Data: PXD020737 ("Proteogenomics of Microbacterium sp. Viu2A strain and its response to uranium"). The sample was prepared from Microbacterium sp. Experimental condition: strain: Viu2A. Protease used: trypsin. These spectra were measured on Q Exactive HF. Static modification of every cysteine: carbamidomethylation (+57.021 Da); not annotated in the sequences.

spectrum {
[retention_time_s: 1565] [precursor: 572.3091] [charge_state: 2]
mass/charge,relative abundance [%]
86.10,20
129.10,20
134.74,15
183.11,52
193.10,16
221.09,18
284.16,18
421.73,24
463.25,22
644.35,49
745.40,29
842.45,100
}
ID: VTTPTGQAVGGR 90%
Modified residues: none | Formula: C47H82N16O17 | Intensity explained: 76% | Order not fixed by the main ion series: V1-T3, G6-R12
Peaks accounted for:
y7	644.35
y8	745.40
y9	842.45
y9^2+	421.73
y10-H2O^2+	463.25
b2-H2O	183.11
b3-H2O	284.16